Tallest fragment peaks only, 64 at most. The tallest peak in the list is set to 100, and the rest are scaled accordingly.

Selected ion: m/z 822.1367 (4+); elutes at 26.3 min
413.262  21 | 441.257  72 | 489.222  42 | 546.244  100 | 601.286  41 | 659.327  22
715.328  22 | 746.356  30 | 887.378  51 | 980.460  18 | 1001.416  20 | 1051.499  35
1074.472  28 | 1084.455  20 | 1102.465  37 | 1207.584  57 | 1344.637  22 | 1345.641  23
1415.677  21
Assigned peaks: 489.222 (y4), 546.244 (y5), 659.327 (y6), 746.356 (y7), 980.460 (y9), 1051.499 (y10), 1207.584 (y12), 1344.637 (y13), 1415.677 (y14), 441.257 (b4), 601.286 (b5), 715.328 (b6), 887.378 (b8), 1001.416 (b10), 1102.465 (b11), 1084.455 (b11-H2O), 413.262 (a4), 1074.472 (a11), 1345.641 (y13 13C)
Best hit: [Carbamidomethyl]-RGGIC[Carbamidomethyl]NGDGGTPLVC[Carbamidomethyl]EGLAHGVASFSLGPC[Carbamidomethyl]GR [40%]

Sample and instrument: Origin (species): Homo sapiens. Conditions of this sample: material: neutrophil extracellular trap proteins (nuclease-released); treatment: PMA (phorbol 12-myristate 13-acetate); dose: 50 nM; time: 4 h stimulation; medium: RPMI 1640 with 2% human AB serum. Digestion protease: trypsin. Mass spectrometer used: Q Exactive.